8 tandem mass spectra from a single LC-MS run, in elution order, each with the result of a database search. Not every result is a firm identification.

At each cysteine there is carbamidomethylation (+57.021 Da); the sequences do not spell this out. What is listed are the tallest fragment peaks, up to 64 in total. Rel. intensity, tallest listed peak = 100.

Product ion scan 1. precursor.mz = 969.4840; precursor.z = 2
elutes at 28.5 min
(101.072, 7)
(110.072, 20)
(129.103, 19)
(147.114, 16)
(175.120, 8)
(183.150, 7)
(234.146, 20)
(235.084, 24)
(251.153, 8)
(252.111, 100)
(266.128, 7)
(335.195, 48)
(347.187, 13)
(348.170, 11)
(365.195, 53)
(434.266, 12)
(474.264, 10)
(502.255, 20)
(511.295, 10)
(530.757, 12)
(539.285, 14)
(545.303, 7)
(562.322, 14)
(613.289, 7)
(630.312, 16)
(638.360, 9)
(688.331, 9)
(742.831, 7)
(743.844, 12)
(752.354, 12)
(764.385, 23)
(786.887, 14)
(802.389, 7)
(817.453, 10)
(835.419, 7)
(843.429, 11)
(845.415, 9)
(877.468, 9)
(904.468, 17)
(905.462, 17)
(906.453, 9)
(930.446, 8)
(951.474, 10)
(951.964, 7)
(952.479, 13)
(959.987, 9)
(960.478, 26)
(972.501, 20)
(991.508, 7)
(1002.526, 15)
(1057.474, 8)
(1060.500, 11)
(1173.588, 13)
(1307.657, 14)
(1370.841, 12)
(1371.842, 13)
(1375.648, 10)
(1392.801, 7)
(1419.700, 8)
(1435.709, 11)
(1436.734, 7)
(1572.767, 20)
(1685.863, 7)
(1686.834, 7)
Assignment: NHLHQTNTNISDQVTSK isolated at M+1 (99%)
Mods: none
Calculated monoisotopic mass: 1935.9399 Da
Matched intensity: 71%
Observed mass: 1936.953 Da (M+1 peak)
Fragment assignments:
(101.072, 7) = immonium Q
(110.072, 20) = immonium H
(129.103, 19) = y1-H2O
(147.114, 16) = y1
(175.120, 8) = unknown
(183.150, 7) = unknown
(234.146, 20) = y2
(235.084, 24) = b2-NH3
(251.153, 8) = int(HL)
(252.111, 100) = b2
(266.128, 7) = int(HQ)
(335.195, 48) = y3
(347.187, 13) = b3-H2O
(348.170, 11) = b3-NH3
(365.195, 53) = b3
(434.266, 12) = y4
(474.264, 10) = unknown
(502.255, 20) = b4
(511.295, 10) = unknown
(530.757, 12) = b9^2
(539.285, 14) = unknown
(545.303, 7) = y5-NH3
(562.322, 14) = y5
(613.289, 7) = b5-NH3
(630.312, 16) = b5
(638.360, 9) = unknown
(688.331, 9) = b12^2
(742.831, 7) = unknown
(743.844, 12) = b13-NH3^2
(752.354, 12) = b13^2
(764.385, 23) = y7
(786.887, 14) = y14^2
(802.389, 7) = unknown
(817.453, 10) = unknown
(835.419, 7) = unknown
(843.429, 11) = y15^2
(845.415, 9) = b7
(877.468, 9) = y8
(904.468, 17) = unknown
(905.462, 17) = unknown
(906.453, 9) = unknown
(930.446, 8) = unknown
(951.474, 10) = unknown
(951.964, 7) = unknown
(952.479, 13) = unknown
(959.987, 9) = p-H2O^2
(960.478, 26) = p-NH3^2
(972.501, 20) = unknown
(991.508, 7) = y9
(1002.526, 15) = unknown
(1057.474, 8) = unknown
(1060.500, 11) = b9
(1173.588, 13) = b10
(1307.657, 14) = y12
(1370.841, 12) = unknown
(1371.842, 13) = unknown
(1375.648, 10) = b12
(1392.801, 7) = unknown
(1419.700, 8) = unknown
(1435.709, 11) = y13
(1436.734, 7) = unknown
(1572.767, 20) = y14
(1685.863, 7) = y15
(1686.834, 7) = unknown

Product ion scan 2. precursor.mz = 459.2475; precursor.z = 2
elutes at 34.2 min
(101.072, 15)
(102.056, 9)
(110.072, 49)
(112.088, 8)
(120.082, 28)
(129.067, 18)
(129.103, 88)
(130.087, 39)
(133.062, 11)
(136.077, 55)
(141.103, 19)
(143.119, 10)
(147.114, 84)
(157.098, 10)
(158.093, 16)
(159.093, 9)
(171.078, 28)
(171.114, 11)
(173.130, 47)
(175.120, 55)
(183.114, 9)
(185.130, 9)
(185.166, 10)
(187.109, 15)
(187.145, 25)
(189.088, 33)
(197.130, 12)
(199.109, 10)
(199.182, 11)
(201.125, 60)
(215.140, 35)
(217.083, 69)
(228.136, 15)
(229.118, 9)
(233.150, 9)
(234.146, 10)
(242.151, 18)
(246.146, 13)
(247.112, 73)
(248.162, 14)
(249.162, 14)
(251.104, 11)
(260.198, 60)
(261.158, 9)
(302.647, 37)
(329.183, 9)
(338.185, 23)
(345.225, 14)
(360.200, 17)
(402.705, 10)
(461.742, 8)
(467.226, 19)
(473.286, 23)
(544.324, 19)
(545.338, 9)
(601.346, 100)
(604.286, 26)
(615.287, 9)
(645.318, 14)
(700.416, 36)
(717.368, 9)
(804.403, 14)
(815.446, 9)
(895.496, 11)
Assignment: TDVGALANR isolated at M+1 (99%)
Mods: none
Calculated monoisotopic mass: 915.4774 Da
Matched intensity: 26%
Observed mass: 916.480 Da (M+1 peak)
Fragment assignments:
(101.072, 15) = unknown
(102.056, 9) = unknown
(110.072, 49) = unknown
(112.088, 8) = immonium R-NH3
(120.082, 28) = unknown
(129.067, 18) = unknown
(129.103, 88) = unknown
(130.087, 39) = unknown
(133.062, 11) = unknown
(136.077, 55) = unknown
(141.103, 19) = unknown
(143.119, 10) = unknown
(147.114, 84) = unknown
(157.098, 10) = unknown
(158.093, 16) = y1-NH3
(159.093, 9) = unknown
(171.078, 28) = unknown
(171.114, 11) = unknown
(173.130, 47) = unknown
(175.120, 55) = y1
(183.114, 9) = unknown
(185.130, 9) = unknown
(185.166, 10) = unknown
(187.109, 15) = unknown
(187.145, 25) = unknown
(189.088, 33) = a2
(197.130, 12) = unknown
(199.109, 10) = unknown
(199.182, 11) = unknown
(201.125, 60) = unknown
(215.140, 35) = unknown
(217.083, 69) = b2
(228.136, 15) = int(VGA)
(229.118, 9) = unknown
(233.150, 9) = unknown
(234.146, 10) = unknown
(242.151, 18) = int(GAL)
(246.146, 13) = unknown
(247.112, 73) = unknown
(248.162, 14) = unknown
(249.162, 14) = unknown
(251.104, 11) = unknown
(260.198, 60) = unknown
(261.158, 9) = unknown
(302.647, 37) = unknown
(329.183, 9) = unknown
(338.185, 23) = unknown
(345.225, 14) = unknown
(360.200, 17) = y3
(402.705, 10) = unknown
(461.742, 8) = unknown
(467.226, 19) = unknown
(473.286, 23) = y4
(544.324, 19) = y5
(545.338, 9) = unknown
(601.346, 100) = y6
(604.286, 26) = unknown
(615.287, 9) = unknown
(645.318, 14) = unknown
(700.416, 36) = y7
(717.368, 9) = unknown
(804.403, 14) = unknown
(815.446, 9) = y8
(895.496, 11) = unknown

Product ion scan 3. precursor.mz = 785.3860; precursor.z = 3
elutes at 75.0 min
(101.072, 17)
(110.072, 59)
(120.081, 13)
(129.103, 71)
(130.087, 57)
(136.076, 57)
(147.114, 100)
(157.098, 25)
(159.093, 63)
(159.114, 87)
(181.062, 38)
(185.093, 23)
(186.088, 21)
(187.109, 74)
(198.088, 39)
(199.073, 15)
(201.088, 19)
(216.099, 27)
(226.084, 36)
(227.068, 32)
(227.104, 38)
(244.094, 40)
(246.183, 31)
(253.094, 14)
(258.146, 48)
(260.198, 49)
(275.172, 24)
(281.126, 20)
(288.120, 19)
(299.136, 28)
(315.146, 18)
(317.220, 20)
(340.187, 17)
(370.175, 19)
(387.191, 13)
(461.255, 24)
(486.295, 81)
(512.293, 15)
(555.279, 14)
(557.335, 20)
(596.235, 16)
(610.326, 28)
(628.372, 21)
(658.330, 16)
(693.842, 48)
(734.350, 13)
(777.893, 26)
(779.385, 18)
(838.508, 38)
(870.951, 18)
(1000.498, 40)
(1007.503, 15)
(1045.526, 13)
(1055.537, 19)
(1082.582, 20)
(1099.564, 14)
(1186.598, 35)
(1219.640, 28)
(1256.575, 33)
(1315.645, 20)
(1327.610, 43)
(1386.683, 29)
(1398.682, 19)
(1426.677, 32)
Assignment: QDPSNASTYAVHDEPIAAPELK isolated at M+1 (90%)
Mods: none
Calculated monoisotopic mass: 2352.1234 Da
Matched intensity: 46%
Observed mass: 2353.136 Da (M+1 peak)
Fragment assignments:
(101.072, 17) = a1
(110.072, 59) = immonium H
(120.081, 13) = unknown
(129.103, 71) = y1-H2O
(130.087, 57) = y1-NH3
(136.076, 57) = immonium Y
(147.114, 100) = y1
(157.098, 25) = unknown
(159.093, 63) = unknown
(159.114, 87) = unknown
(181.062, 38) = unknown
(185.093, 23) = unknown
(186.088, 21) = unknown
(187.109, 74) = unknown
(198.088, 39) = unknown
(199.073, 15) = unknown
(201.088, 19) = unknown
(216.099, 27) = a2
(226.084, 36) = b2-H2O
(227.068, 32) = b2-NH3
(227.104, 38) = unknown
(244.094, 40) = b2
(246.183, 31) = unknown
(253.094, 14) = unknown
(258.146, 48) = unknown
(260.198, 49) = y2
(275.172, 24) = unknown
(281.126, 20) = int(PSN-H2O)
(288.120, 19) = unknown
(299.136, 28) = int(PSN)
(315.146, 18) = unknown
(317.220, 20) = unknown
(340.187, 17) = int(EPI)
(370.175, 19) = int(PSNA)
(387.191, 13) = unknown
(461.255, 24) = unknown
(486.295, 81) = y4
(512.293, 15) = unknown
(555.279, 14) = unknown
(557.335, 20) = y5
(596.235, 16) = b6-NH3
(610.326, 28) = y11^2
(628.372, 21) = y6
(658.330, 16) = unknown
(693.842, 48) = unknown
(734.350, 13) = unknown
(777.893, 26) = unknown
(779.385, 18) = p-NH3^3
(838.508, 38) = y8
(870.951, 18) = y16^2
(1000.498, 40) = unknown
(1007.503, 15) = unknown
(1045.526, 13) = unknown
(1055.537, 19) = y20^2
(1082.582, 20) = y10
(1099.564, 14) = unknown
(1186.598, 35) = unknown
(1219.640, 28) = y11
(1256.575, 33) = unknown
(1315.645, 20) = unknown
(1327.610, 43) = unknown
(1386.683, 29) = unknown
(1398.682, 19) = unknown
(1426.677, 32) = unknown

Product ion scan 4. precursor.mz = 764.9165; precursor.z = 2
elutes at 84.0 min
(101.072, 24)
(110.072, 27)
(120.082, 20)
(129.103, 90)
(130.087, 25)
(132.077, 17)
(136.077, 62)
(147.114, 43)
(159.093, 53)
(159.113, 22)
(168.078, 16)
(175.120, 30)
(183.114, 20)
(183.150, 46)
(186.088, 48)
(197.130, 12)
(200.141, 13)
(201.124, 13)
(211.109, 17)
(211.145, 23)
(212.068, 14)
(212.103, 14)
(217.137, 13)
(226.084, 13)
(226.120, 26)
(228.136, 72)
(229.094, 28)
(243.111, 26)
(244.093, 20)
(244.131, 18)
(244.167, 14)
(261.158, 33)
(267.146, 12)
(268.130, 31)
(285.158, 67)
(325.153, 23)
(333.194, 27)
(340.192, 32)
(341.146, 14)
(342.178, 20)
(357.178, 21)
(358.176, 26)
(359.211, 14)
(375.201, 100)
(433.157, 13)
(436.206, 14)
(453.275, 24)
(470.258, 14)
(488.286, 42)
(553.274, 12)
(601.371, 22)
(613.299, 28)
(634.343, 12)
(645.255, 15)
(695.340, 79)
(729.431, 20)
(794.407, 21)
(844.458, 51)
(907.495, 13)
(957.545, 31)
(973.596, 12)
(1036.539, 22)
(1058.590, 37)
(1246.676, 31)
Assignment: INNQTIDQLINNK isolated at M+1 (99%)
Mods: none
Calculated monoisotopic mass: 1526.8053 Da
Matched intensity: 41%
Observed mass: 1527.818 Da (M+1 peak)
Fragment assignments:
(101.072, 24) = immonium Q
(110.072, 27) = unknown
(120.082, 20) = unknown
(129.103, 90) = y1-H2O
(130.087, 25) = y1-NH3
(132.077, 17) = unknown
(136.077, 62) = unknown
(147.114, 43) = y1
(159.093, 53) = unknown
(159.113, 22) = unknown
(168.078, 16) = unknown
(175.120, 30) = unknown
(183.114, 20) = unknown
(183.150, 46) = unknown
(186.088, 48) = unknown
(197.130, 12) = unknown
(200.141, 13) = a2
(201.124, 13) = unknown
(211.109, 17) = b2-NH3
(211.145, 23) = unknown
(212.068, 14) = unknown
(212.103, 14) = unknown
(217.137, 13) = unknown
(226.084, 13) = unknown
(226.120, 26) = unknown
(228.136, 72) = b2
(229.094, 28) = unknown
(243.111, 26) = unknown
(244.093, 20) = unknown
(244.131, 18) = y2-NH3
(244.167, 14) = unknown
(261.158, 33) = y2
(267.146, 12) = unknown
(268.130, 31) = unknown
(285.158, 67) = unknown
(325.153, 23) = b3-NH3
(333.194, 27) = unknown
(340.192, 32) = unknown
(341.146, 14) = unknown
(342.178, 20) = b3
(357.178, 21) = int(IDQ)
(358.176, 26) = y3-NH3
(359.211, 14) = unknown
(375.201, 100) = y3
(433.157, 13) = unknown
(436.206, 14) = unknown
(453.275, 24) = unknown
(470.258, 14) = unknown
(488.286, 42) = y4
(553.274, 12) = b5-H2O
(601.371, 22) = y5
(613.299, 28) = unknown
(634.343, 12) = unknown
(645.255, 15) = unknown
(695.340, 79) = unknown
(729.431, 20) = y6
(794.407, 21) = unknown
(844.458, 51) = y7
(907.495, 13) = unknown
(957.545, 31) = y8
(973.596, 12) = unknown
(1036.539, 22) = unknown
(1058.590, 37) = y9
(1246.676, 31) = unknown

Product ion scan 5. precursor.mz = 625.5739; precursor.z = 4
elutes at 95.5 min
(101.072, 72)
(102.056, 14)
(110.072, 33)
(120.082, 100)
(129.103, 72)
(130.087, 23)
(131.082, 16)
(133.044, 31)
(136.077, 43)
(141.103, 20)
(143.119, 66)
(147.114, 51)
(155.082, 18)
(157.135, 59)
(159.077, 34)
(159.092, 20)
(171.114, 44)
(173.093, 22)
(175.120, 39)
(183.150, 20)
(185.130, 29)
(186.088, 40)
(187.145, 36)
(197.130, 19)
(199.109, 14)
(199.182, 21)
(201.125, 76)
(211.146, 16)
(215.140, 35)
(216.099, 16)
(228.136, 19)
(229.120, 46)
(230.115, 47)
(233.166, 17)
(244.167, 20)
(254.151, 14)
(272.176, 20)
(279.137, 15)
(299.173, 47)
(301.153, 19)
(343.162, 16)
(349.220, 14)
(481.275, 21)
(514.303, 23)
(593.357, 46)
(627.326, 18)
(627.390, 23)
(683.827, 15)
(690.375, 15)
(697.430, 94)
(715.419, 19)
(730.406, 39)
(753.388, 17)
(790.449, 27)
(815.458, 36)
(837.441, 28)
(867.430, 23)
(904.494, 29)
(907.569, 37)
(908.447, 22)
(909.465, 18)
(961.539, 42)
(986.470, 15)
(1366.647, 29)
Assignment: LGQLLDTNFKPECINCPLHAR isolated at M+3 (90%)
Mods: only the fixed ones
Calculated monoisotopic mass: 2495.2413 Da
Matched intensity: 29%
Observed mass: 2498.266 Da (M+3 peak)
Fragment assignments:
(101.072, 72) = immonium Q
(102.056, 14) = immonium E
(110.072, 33) = immonium H
(120.082, 100) = immonium F
(129.103, 72) = unknown
(130.087, 23) = unknown
(131.082, 16) = unknown
(133.044, 31) = immonium C(cam)
(136.077, 43) = unknown
(141.103, 20) = unknown
(143.119, 66) = a2
(147.114, 51) = unknown
(155.082, 18) = unknown
(157.135, 59) = unknown
(159.077, 34) = unknown
(159.092, 20) = unknown
(171.114, 44) = b2
(173.093, 22) = unknown
(175.120, 39) = y1
(183.150, 20) = unknown
(185.130, 29) = unknown
(186.088, 40) = unknown
(187.145, 36) = unknown
(197.130, 19) = unknown
(199.109, 14) = unknown
(199.182, 21) = unknown
(201.125, 76) = unknown
(211.146, 16) = unknown
(215.140, 35) = unknown
(216.099, 16) = unknown
(228.136, 19) = unknown
(229.120, 46) = unknown
(230.115, 47) = unknown
(233.166, 17) = unknown
(244.167, 20) = unknown
(254.151, 14) = unknown
(272.176, 20) = unknown
(279.137, 15) = unknown
(299.173, 47) = b3
(301.153, 19) = unknown
(343.162, 16) = unknown
(349.220, 14) = unknown
(481.275, 21) = unknown
(514.303, 23) = unknown
(593.357, 46) = y5
(627.326, 18) = unknown
(627.390, 23) = unknown
(683.827, 15) = y11^2
(690.375, 15) = unknown
(697.430, 94) = unknown
(715.419, 19) = unknown
(730.406, 39) = unknown
(753.388, 17) = y6
(790.449, 27) = unknown
(815.458, 36) = unknown
(837.441, 28) = unknown
(867.430, 23) = y7
(904.494, 29) = unknown
(907.569, 37) = unknown
(908.447, 22) = unknown
(909.465, 18) = unknown
(961.539, 42) = unknown
(986.470, 15) = y16^2
(1366.647, 29) = y11

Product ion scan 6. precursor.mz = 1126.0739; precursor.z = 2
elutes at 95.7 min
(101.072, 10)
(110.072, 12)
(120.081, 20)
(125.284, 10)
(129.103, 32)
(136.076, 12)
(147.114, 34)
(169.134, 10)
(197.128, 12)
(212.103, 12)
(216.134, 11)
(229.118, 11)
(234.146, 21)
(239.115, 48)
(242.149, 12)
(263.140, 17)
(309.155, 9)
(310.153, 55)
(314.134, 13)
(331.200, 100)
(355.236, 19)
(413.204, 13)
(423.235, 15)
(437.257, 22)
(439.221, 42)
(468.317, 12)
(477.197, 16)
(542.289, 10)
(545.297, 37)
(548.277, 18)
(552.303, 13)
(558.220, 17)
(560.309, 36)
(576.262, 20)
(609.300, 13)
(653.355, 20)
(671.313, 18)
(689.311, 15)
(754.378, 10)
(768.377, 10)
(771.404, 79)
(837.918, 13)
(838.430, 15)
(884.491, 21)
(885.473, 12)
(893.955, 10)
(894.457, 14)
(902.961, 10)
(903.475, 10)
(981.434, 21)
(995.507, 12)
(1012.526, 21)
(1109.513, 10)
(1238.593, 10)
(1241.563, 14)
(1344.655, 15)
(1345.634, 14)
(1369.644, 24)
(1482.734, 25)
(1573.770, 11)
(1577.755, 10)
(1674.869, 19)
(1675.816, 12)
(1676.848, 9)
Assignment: VPTDYPPNKPWTYNFVPSK isolated at M+1 (75%); none of these (25%)
Observed mass: 2250.133 Da (M+1 peak)
Fragment assignments:
(101.072, 10) = unknown
(110.072, 12) = unknown
(120.081, 20) = immonium F
(125.284, 10) = unknown
(129.103, 32) = y1-H2O
(136.076, 12) = immonium Y
(147.114, 34) = y1
(169.134, 10) = a2
(197.128, 12) = b2
(212.103, 12) = unknown
(216.134, 11) = y2-H2O
(229.118, 11) = unknown
(234.146, 21) = y2
(239.115, 48) = unknown
(242.149, 12) = unknown
(263.140, 17) = unknown
(309.155, 9) = int(PPN)
(310.153, 55) = unknown
(314.134, 13) = int(PTD)
(331.200, 100) = y3
(355.236, 19) = unknown
(413.204, 13) = b4
(423.235, 15) = unknown
(437.257, 22) = unknown
(439.221, 42) = unknown
(468.317, 12) = unknown
(477.197, 16) = int(PTDY)
(542.289, 10) = unknown
(545.297, 37) = unknown
(548.277, 18) = a5
(552.303, 13) = unknown
(558.220, 17) = unknown
(560.309, 36) = y5-NH3
(576.262, 20) = b5
(609.300, 13) = unknown
(653.355, 20) = unknown
(671.313, 18) = unknown
(689.311, 15) = unknown
(754.378, 10) = unknown
(768.377, 10) = unknown
(771.404, 79) = unknown
(837.918, 13) = unknown
(838.430, 15) = unknown
(884.491, 21) = unknown
(885.473, 12) = unknown
(893.955, 10) = unknown
(894.457, 14) = unknown
(902.961, 10) = unknown
(903.475, 10) = unknown
(981.434, 21) = unknown
(995.507, 12) = unknown
(1012.526, 21) = b9
(1109.513, 10) = unknown
(1238.593, 10) = unknown
(1241.563, 14) = unknown
(1344.655, 15) = unknown
(1345.634, 14) = unknown
(1369.644, 24) = unknown
(1482.734, 25) = unknown
(1573.770, 11) = unknown
(1577.755, 10) = unknown
(1674.869, 19) = y14
(1675.816, 12) = unknown
(1676.848, 9) = unknown

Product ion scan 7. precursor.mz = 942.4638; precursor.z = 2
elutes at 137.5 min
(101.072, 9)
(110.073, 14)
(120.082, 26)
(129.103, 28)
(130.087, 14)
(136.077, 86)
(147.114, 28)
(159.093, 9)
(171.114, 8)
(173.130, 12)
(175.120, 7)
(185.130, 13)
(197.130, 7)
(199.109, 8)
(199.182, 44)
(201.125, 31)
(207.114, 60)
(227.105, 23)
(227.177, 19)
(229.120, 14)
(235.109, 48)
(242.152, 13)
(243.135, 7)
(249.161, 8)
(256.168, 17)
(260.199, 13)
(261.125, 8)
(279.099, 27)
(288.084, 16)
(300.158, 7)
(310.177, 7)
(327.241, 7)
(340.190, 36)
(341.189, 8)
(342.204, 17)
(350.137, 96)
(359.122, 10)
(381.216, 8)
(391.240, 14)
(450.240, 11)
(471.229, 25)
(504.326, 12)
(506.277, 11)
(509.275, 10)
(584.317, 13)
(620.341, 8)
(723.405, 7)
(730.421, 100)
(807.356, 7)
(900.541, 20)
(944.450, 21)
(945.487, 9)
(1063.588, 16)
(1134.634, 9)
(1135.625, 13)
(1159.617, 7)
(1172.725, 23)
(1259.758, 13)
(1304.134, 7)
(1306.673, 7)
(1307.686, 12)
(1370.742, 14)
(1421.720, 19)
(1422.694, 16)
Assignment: AYDLN[Deamidated]GDAYGIPELMIK (90%)
Mods: deamidation on N5
Calculated monoisotopic mass: 1882.9023 Da
Precursor mass error: +5.7 ppm
Matched intensity: 62%
Observed mass: 1882.913 Da
Fragment assignments:
(101.072, 9) = unknown
(110.073, 14) = unknown
(120.082, 26) = unknown
(129.103, 28) = y1-H2O
(130.087, 14) = y1-NH3
(136.077, 86) = immonium Y
(147.114, 28) = y1
(159.093, 9) = unknown
(171.114, 8) = int(GI)
(173.130, 12) = unknown
(175.120, 7) = unknown
(185.130, 13) = unknown
(197.130, 7) = unknown
(199.109, 8) = int(PE-CO)
(199.182, 44) = unknown
(201.125, 31) = int(DL-CO)
(207.114, 60) = a2
(227.105, 23) = int(PE)
(227.177, 19) = unknown
(229.120, 14) = int(DL)
(235.109, 48) = b2
(242.152, 13) = unknown
(243.135, 7) = int(EL)
(249.161, 8) = unknown
(256.168, 17) = unknown
(260.199, 13) = y2
(261.125, 8) = unknown
(279.099, 27) = int(YD)
(288.084, 16) = int(N[Deamidated]GD)
(300.158, 7) = unknown
(310.177, 7) = unknown
(327.241, 7) = unknown
(340.190, 36) = int(IPE)
(341.189, 8) = unknown
(342.204, 17) = unknown
(350.137, 96) = b3
(359.122, 10) = int(N[Deamidated]GDA)
(381.216, 8) = unknown
(391.240, 14) = y3
(450.240, 11) = unknown
(471.229, 25) = int(PELM)
(504.326, 12) = y4
(506.277, 11) = unknown
(509.275, 10) = unknown
(584.317, 13) = int(PELMI)
(620.341, 8) = unknown
(723.405, 7) = unknown
(730.421, 100) = y6
(807.356, 7) = unknown
(900.541, 20) = unknown
(944.450, 21) = unknown
(945.487, 9) = unknown
(1063.588, 16) = y9
(1134.634, 9) = y10
(1135.625, 13) = unknown
(1159.617, 7) = unknown
(1172.725, 23) = unknown
(1259.758, 13) = unknown
(1304.134, 7) = unknown
(1306.673, 7) = y12
(1307.686, 12) = unknown
(1370.742, 14) = unknown
(1421.720, 19) = y13
(1422.694, 16) = unknown

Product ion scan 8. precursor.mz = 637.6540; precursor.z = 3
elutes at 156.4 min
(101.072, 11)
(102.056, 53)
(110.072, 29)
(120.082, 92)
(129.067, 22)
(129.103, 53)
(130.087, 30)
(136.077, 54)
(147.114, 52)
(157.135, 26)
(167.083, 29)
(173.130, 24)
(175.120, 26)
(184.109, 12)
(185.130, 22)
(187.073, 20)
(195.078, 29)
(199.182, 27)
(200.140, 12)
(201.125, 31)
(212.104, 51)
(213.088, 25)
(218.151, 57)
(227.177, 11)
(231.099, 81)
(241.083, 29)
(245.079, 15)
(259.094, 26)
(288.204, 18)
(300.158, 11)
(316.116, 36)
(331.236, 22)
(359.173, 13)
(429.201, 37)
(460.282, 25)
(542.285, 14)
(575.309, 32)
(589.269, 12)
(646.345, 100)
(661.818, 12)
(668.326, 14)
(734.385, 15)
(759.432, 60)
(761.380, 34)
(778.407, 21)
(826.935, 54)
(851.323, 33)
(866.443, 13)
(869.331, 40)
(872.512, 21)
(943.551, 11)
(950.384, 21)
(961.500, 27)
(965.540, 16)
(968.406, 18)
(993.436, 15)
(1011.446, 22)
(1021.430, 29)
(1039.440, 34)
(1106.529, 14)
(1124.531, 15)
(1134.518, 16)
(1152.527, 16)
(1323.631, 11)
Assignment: EEPNFTEVALIADEIAK and a sodium ion in place of a proton (+21.982 Da), position not fixed by the fragments (90%)
Observed mass: 1909.940 Da
Fragment assignments:
(101.072, 11) = unknown
(102.056, 53) = a1
(110.072, 29) = unknown
(120.082, 92) = immonium F
(129.067, 22) = unknown
(129.103, 53) = y1-H2O
(130.087, 30) = y1-NH3
(136.077, 54) = unknown
(147.114, 52) = y1
(157.135, 26) = int(AL-CO)
(167.083, 29) = unknown
(173.130, 24) = unknown
(175.120, 26) = unknown
(184.109, 12) = int(PN-CO)
(185.130, 22) = int(AL)
(187.073, 20) = int(AD)
(195.078, 29) = unknown
(199.182, 27) = int(LI-CO)
(200.140, 12) = y2-H2O
(201.125, 31) = y2-NH3
(212.104, 51) = int(PN)
(213.088, 25) = unknown
(218.151, 57) = y2
(227.177, 11) = int(LI)
(231.099, 81) = a2
(241.083, 29) = b2-H2O
(245.079, 15) = int(DE)
(259.094, 26) = b2
(288.204, 18) = unknown
(300.158, 11) = int(IAD)
(316.116, 36) = int(ADE)
(331.236, 22) = y3
(359.173, 13) = int(PNF)
(429.201, 37) = int(IADE)
(460.282, 25) = y4
(542.285, 14) = unknown
(575.309, 32) = y5
(589.269, 12) = unknown
(646.345, 100) = y6
(661.818, 12) = unknown
(668.326, 14) = unknown
(734.385, 15) = unknown
(759.432, 60) = y7
(761.380, 34) = unknown
(778.407, 21) = y14^2
(826.935, 54) = y15^2
(851.323, 33) = b7-H2O
(866.443, 13) = unknown
(869.331, 40) = b7
(872.512, 21) = y8
(943.551, 11) = y9
(950.384, 21) = b8-H2O
(961.500, 27) = unknown
(965.540, 16) = unknown
(968.406, 18) = b8
(993.436, 15) = unknown
(1011.446, 22) = a9
(1021.430, 29) = b9-H2O
(1039.440, 34) = b9
(1106.529, 14) = unknown
(1124.531, 15) = a10
(1134.518, 16) = b10-H2O
(1152.527, 16) = b10
(1323.631, 11) = unknown

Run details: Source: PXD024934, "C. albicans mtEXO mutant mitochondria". The sample analysed here came from Candida albicans. Sample conditions: material: isolated mitochondria; extract: FASP trypsin digest. Digested with trypsin. Peptides were fragmented with HCD and the spectra were recorded on LTQ Orbitrap Elite.